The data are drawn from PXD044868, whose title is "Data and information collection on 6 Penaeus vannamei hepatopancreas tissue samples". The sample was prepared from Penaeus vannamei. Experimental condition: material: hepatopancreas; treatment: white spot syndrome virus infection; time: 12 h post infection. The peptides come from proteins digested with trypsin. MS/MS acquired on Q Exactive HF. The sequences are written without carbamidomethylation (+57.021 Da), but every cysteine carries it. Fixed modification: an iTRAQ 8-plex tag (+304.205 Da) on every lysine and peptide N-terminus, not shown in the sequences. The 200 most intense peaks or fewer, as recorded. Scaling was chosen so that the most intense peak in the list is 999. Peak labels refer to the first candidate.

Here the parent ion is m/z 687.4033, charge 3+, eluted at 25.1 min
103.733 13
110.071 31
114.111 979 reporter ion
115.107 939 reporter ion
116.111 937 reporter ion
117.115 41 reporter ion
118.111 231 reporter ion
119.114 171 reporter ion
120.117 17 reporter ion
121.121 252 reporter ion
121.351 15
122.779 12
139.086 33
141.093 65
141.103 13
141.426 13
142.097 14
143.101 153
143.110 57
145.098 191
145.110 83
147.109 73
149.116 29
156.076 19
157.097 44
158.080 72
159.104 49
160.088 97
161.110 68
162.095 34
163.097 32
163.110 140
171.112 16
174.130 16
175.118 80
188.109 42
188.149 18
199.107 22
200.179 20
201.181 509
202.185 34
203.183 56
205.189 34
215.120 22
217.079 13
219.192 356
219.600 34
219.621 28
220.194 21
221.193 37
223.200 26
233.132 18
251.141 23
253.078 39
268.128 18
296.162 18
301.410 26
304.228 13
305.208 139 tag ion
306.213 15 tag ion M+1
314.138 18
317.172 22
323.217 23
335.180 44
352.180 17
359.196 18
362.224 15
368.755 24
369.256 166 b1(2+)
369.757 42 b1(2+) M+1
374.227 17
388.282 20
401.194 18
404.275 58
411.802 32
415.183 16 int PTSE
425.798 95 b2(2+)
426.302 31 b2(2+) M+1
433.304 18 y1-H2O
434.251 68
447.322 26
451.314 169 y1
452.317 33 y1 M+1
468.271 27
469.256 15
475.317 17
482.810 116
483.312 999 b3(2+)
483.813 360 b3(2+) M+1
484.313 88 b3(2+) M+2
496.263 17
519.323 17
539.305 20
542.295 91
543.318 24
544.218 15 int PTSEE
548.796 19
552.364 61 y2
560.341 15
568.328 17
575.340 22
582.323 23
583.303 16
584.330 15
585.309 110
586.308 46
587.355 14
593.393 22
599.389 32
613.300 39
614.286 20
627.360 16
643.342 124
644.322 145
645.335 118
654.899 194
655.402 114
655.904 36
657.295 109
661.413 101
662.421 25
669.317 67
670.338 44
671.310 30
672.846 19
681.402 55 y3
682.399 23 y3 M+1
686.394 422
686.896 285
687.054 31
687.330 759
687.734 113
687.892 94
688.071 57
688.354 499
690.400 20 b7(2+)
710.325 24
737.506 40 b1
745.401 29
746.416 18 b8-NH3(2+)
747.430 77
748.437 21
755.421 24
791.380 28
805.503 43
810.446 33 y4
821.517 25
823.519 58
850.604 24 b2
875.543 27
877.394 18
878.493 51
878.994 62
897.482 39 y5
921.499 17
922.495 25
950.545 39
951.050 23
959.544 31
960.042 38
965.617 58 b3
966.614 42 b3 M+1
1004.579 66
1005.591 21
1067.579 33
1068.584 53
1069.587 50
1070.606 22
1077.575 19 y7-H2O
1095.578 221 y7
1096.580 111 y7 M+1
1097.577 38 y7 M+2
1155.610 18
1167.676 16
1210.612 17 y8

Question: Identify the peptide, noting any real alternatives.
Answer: KLDPTSEETK - very strong